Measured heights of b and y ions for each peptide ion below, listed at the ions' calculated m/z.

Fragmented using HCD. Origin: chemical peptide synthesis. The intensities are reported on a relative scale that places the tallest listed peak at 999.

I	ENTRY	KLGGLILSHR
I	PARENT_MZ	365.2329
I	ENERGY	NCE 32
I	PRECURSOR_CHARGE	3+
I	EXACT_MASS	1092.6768
# Mass,rel. int.,annotation
156.593,51,y2(2+)
175.119,930,y1
200.109,71,y3(2+)
242.186,105,b2
256.651,58,y4(2+)
299.208,27,b3
312.178,197,y2
356.229,85,b4
399.210,999,y3
469.313,363,b5
512.294,875,y4
582.397,138,b6
625.378,164,y5
795.484,32,y7
852.505,60,y8
END

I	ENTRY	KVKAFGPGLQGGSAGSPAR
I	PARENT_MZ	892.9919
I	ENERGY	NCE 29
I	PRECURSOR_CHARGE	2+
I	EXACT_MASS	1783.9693
# Mass,rel. int.,annotation
175.119,104,y1
228.171,144,b2
343.209,104,y3
356.266,174,b3
427.303,180,b4
487.262,45,y5
558.299,30,y6
574.371,318,b5
577.799,73,y13(2+)
606.310,50,y14(2+)
631.393,253,b6
645.331,33,y7
679.844,44,y15(2+)
702.353,51,y8
715.363,19,y16(2+)
728.445,11,b7
759.374,221,y9
779.410,999,y17(2+)
785.467,23,b8
828.944,263,y18(2+)
887.433,242,y10
898.551,118,b9
1000.517,68,y11
1026.609,87,b10
1057.538,46,y12
1083.631,18,b11
1140.652,10,b12
1154.591,569,y13
1211.613,857,y14
1227.684,10,b13
1298.722,16,b14
1358.681,501,y15
1429.718,421,y16
1442.775,37,b16
1557.813,59,y17
1610.865,14,b18
1656.882,12,y18
END

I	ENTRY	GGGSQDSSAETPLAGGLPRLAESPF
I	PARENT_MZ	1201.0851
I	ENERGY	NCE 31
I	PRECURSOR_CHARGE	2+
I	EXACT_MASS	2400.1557
# Mass,rel. int.,annotation
115.050,9,b2
166.086,13,y1
172.072,19,b3
259.104,66,b4
263.139,436,y2
350.171,111,y3
387.162,65,b5
502.189,150,b6
589.221,72,b7
676.253,64,b8
712.898,10,y14(2+)
747.290,59,b9
876.333,71,b10
916.489,605,y8
977.381,102,b11
1029.573,67,y9
1070.019,7,b23(2+)
1074.433,6,b12
1086.594,118,y10
1143.616,518,y11
1187.517,23,b13
1214.653,266,y12
1258.555,24,b14
1327.737,53,y13
1424.790,999,y14
1485.682,14,b17
1525.837,267,y15
1654.880,134,y16
1725.917,88,y17
1812.949,63,y18
1899.981,32,y19
END

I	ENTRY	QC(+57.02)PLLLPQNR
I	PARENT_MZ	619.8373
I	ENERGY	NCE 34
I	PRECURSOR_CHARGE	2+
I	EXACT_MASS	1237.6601
# Mass,rel. int.,annotation
175.119,103,y1
289.096,168,b2
289.162,24,y2
386.149,19,b3
417.220,6,y3
475.793,19,y8(2+)
499.233,9,b4
514.273,539,y4
627.357,297,y5
740.441,256,y6
853.525,97,y7
950.578,999,y8
1110.609,8,y9
END

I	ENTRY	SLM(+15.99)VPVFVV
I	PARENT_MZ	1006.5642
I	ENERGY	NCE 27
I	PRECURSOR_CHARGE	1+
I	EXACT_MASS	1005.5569
# Mass,rel. int.,annotation
201.123,6,b2
348.159,375,b3
364.223,78,y3
447.227,319,b4
544.280,99,b5
560.344,999,y5
643.348,177,b6
659.413,114,y6
790.417,419,b7
806.448,25,y7
889.485,377,b8
END

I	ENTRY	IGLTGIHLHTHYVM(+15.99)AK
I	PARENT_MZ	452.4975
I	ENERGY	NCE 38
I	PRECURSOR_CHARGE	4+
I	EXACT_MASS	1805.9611
# Mass,rel. int.,annotation
147.113,732,y1
171.113,999,b2
218.150,422,y2
365.185,627,y3
382.692,229,y6(2+)
418.213,108,y10(3+)
442.266,59,b5
464.254,318,y4
474.915,73,y12(3+)
481.602,67,b13(3+)
501.745,149,y8(2+)
522.303,408,b10(2+)
558.287,202,y9(2+)
565.300,82,y15(3+)
626.816,307,y10(2+)
627.317,640,y5
762.393,238,y13(2+)
764.376,264,y6
865.424,238,y7
1002.483,243,y8
1115.567,75,y9
END

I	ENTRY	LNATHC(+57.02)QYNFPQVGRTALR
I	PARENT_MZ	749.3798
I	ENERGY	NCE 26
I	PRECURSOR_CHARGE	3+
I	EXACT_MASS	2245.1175
# Mass,rel. int.,annotation
175.119,96,y1
228.134,217,b2
299.171,107,b3
400.219,34,b4
499.299,113,y9(2+)
537.278,90,b5
572.833,55,y10(2+)
629.854,124,y11(2+)
697.309,77,b6
711.386,145,y12(2+)
775.415,235,y13(2+)
855.431,999,y14(2+)
923.960,673,y15(2+)
974.484,255,y16(2+)
979.968,44,b17(2+)
1010.003,380,y17(2+)
1036.510,54,b18(2+)
1249.542,43,b10
END

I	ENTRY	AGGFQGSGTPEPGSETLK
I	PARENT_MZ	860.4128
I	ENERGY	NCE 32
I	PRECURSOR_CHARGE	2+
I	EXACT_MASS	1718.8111
# Mass,rel. int.,annotation
129.066,17,b2
147.113,43,y1
186.087,79,b3
260.197,31,y2
333.156,165,b4
361.245,64,y3
461.214,82,b5
479.248,17,y9(2+)
490.287,49,y4
518.236,23,b6
577.319,37,y5
605.268,28,b7
634.341,36,y6
662.289,18,b8
694.339,15,y14(2+)
731.393,999,y7
763.337,53,b9
860.436,95,y8
957.489,819,y9
989.432,31,b11
1058.536,107,y10
1115.558,212,y11
1202.590,135,y12
1259.611,427,y13
1387.670,37,y14
END

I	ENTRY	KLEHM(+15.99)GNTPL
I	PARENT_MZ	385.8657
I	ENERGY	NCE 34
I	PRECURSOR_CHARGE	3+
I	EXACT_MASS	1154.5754
# Mass,rel. int.,annotation
132.102,546,y1
229.155,999,y2
242.186,99,b2
254.648,38,b4(2+)
328.165,89,b5(2+)
356.676,121,b6(2+)
371.229,123,b3
413.697,711,b7(2+)
464.221,380,b8(2+)
508.288,301,b4
655.323,46,b5
826.388,92,b7
END

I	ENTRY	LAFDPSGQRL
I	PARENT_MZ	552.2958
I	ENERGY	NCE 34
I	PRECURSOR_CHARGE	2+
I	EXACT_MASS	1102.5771
# Mass,rel. int.,annotation
132.102,7,y1
185.128,207,b2
288.203,9,y2
329.188,236,y6(2+)
332.197,17,b3
386.701,14,y7(2+)
416.262,7,y3
447.224,37,b4
473.283,48,y4
544.277,67,b5
560.315,98,y5
657.368,999,y6
772.395,135,y7
919.463,142,y8
990.500,74,y9
END

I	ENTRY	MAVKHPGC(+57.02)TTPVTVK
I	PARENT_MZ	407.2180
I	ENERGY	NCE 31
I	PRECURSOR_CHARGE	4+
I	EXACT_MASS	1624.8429
# Mass,rel. int.,annotation
147.113,472,y1
203.085,346,b2
246.181,190,y2
272.179,469,y5(2+)
302.153,73,b3
347.229,557,y3
361.194,111,b7(2+)
427.214,43,b12(3+)
430.248,22,b4
441.210,90,b8(2+)
446.297,237,y4
491.733,78,b9(2+)
542.257,103,b10(2+)
543.350,999,y5
567.307,91,b5
END